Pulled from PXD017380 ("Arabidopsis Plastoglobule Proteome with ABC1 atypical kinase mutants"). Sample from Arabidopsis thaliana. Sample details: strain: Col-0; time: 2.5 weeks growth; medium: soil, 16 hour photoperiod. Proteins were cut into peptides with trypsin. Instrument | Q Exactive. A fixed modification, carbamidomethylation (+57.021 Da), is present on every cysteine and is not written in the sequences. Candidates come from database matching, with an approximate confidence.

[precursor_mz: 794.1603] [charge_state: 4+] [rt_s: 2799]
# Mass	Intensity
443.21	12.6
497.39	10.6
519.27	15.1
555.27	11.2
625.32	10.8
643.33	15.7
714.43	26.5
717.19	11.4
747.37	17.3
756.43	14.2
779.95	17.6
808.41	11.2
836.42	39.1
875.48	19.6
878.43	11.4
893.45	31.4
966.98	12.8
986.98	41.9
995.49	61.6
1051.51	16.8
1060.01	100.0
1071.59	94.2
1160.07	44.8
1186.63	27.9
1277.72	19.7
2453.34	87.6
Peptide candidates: {"SIIEEALVTVEGFNGGEEIDPVKLDGTWR": "90%"}
PTMs: none; Elemental formula: C141H221N35O48; Theoretical neutral mass: 3172.5928 Da; Explained intensity: 72%; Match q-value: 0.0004; Measured neutral mass: 3172.612 Da
Marked peaks: {"y4": 519.27, "b6-18": 625.32, "b6": 643.33, "y6": 747.37, "b7": 756.43, "y15(2+)": 836.42, "y7": 875.48, "y16(2+)": 893.45, "y17(2+)": 966.98, "y18-17(2+)": 986.98, "y18(2+)": 995.49, "y19-17(2+)": 1051.51, "y19(2+)": 1060.01, "y9": 1071.59, "y21(2+)": 1160.07, "y10": 1186.63}